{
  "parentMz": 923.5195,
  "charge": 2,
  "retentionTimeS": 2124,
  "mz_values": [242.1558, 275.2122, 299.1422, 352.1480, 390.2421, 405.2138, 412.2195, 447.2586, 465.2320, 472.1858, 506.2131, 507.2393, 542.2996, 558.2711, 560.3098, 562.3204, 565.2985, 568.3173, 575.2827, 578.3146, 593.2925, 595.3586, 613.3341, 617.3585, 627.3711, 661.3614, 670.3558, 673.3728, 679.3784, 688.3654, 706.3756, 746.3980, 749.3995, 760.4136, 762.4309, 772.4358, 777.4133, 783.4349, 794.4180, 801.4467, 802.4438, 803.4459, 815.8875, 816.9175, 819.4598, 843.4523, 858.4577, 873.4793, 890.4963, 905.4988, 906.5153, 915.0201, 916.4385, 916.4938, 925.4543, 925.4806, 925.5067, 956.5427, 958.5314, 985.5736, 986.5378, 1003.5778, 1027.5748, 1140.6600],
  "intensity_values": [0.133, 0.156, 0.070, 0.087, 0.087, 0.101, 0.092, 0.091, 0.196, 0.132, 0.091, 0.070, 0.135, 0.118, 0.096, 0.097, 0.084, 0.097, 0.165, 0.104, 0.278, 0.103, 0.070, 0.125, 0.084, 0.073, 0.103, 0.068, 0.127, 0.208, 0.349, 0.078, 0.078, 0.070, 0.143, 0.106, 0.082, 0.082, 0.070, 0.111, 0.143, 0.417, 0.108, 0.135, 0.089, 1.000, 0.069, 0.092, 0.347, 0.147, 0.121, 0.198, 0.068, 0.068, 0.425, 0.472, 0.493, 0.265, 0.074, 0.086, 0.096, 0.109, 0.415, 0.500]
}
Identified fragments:
843.4523  y7
1140.6600  y10
1027.5748  y9
706.3756  b6
890.4963  b8
593.2925  b5
956.5427  y8
688.3654  b6-H2O
915.0201  prec-NH3^2
465.2320  STYI internal
575.2827  b5-H2O
275.2122  y2
802.4438  b7-NH3
617.3585  y5
801.4467  b7-H2O
1003.5778  b9
562.3204  y10-NH3^2
986.5378  b9-NH3
412.2195  b4-H2O
873.4793  b8-NH3
819.4598  b7
352.1480  STY internal
985.5736  b9-H2O
565.2985  a5
627.3711  y11^2
746.3980  y6
858.4577  y15-NH3^2
Plausible peptides: {"LQSTYILALPEQVDKK": "confident"}
Modified residues: none
Calculated monoisotopic mass: 1845.0248 Da
Precursor mass error: -0.2 ppm
Intensity explained: 52%
Bonds covered: 8 of 15
From protein: DNA polymerase I (polA, A0AAC9CZX7)
Location: 652-667
Observed mass: 1845.024 Da
Order not fixed by the main ion series: L1-Y5, Q12-D14

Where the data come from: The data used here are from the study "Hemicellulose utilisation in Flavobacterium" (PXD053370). Taxon: Flavobacterium sp. F52. The sample: strain: DSM2064 (UW101); material: whole cells; medium: minimal A medium with xyloglucan. Cleavage enzyme: trypsin. Spectrometer: Orbitrap Fusion.